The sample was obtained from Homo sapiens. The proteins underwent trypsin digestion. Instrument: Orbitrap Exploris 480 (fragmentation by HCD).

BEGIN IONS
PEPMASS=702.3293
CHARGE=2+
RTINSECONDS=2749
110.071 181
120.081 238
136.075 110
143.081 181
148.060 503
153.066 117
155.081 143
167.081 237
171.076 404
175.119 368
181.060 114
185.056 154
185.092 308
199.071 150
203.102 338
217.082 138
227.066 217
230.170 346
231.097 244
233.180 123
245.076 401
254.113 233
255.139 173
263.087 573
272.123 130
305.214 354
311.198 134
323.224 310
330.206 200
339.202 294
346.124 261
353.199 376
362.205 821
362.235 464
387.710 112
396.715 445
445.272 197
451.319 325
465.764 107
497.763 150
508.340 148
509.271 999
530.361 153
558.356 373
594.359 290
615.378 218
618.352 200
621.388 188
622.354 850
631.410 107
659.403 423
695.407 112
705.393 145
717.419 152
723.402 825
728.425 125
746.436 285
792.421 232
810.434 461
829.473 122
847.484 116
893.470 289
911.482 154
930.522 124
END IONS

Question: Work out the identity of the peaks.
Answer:
- b(2), 509.27
- b(3), 622.35
- b(4), 723.40
- y(2), 263.09
- y(1), 148.06
- b(1), 362.24
- b(5), 810.43
- b(4)-CH4SO, 659.40
- y(2)-H2O, 245.08
- b(3)-CH4SO, 558.36
- tag ion, 305.21
- a(3), 594.36
- b(6)-H2O, 893.47
- b(5)-CH4SO, 746.44
- int TED, 346.12
- b(5)-H2O, 792.42
- b(2)-CH4SO, 445.27
- b(6), 911.48
- b(4)-H2O, 705.39
- b(6)-CH4SO, 847.48
- a(4), 695.41

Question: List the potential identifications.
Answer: (tmtpro)-GM(ox)LTSTTEDE (confident)

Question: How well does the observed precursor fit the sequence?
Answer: Since the calculated m/z is 702.3302, the error works out to -1.3 ppm.